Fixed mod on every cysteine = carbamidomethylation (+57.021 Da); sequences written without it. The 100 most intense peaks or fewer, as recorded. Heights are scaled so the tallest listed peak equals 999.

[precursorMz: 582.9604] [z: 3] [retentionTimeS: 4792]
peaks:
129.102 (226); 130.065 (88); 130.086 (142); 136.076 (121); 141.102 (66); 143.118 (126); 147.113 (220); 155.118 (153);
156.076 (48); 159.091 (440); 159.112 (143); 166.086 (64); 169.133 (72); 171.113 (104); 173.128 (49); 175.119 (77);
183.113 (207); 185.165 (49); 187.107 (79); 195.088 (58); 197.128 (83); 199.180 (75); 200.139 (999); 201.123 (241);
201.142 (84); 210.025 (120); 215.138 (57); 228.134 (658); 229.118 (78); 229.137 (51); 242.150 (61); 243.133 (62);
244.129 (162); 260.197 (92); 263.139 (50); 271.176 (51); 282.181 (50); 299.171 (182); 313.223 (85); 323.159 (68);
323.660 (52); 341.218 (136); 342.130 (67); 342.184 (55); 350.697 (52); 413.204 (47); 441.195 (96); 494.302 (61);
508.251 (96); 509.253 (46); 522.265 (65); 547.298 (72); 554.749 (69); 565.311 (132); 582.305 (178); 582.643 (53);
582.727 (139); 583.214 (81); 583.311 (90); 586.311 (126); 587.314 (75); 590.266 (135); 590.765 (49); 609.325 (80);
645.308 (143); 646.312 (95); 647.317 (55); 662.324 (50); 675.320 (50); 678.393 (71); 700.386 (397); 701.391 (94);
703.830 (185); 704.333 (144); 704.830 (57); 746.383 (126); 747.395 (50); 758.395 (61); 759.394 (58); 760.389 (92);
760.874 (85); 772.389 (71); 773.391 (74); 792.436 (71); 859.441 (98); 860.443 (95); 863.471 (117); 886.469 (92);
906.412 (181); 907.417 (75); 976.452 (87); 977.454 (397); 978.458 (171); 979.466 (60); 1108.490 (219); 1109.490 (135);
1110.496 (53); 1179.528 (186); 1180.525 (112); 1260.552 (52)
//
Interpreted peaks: 147.113: y1 +K, 260.197: y2 +L, 494.302: y4 +SF, 609.325: y5 +D, 746.383: y6 +H, 906.412: y7 +C, 977.454: y8 +A, 1108.490: y9 +M, 554.749: y9^2+, 1179.528: y10 +A, 590.266: y10^2+, 675.320: y12^2+ +GL, 703.830: y13^2+ +G, 228.134: b2 +NL, 341.218: b3 +I, 129.102: y1-H2O, 130.086: y1-NH3, 200.139: a2, 313.223: a3, 242.150: GLA internal, 299.171: GGLA internal, 201.142: a2 iso1, 229.137: b2 iso1, 590.765: y10^2+ iso1, 704.333: y13^2+ iso1, 704.830: y13^2+ iso2, 907.417: y7 iso1, 978.458: y8 iso1, 979.466: y8 iso2, 1109.490: y9 iso1, 1110.496: y9 iso2, 1180.525: y10 iso1
Proposed peptide: NLIGGLAMACHDSFLK, probability 99%
PTMs: only the fixed ones
Theoretical neutral mass: 1745.8593 Da
Explained intensity: 45%
Bond coverage: 12 of 15
Precursor neutral mass: 1745.859 Da
Residues whose order the peaks leave open: N1-L2, G5-L6, S13-F14

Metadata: The sample is from Homo sapiens. Recorded for this sample: material: lung tissue; clinical group: adjacent non-malignant lung tissue; method: nanoLC-MS/MS, Q Exactive Plus, data-dependent, label-free. Fragmentation technique: HCD.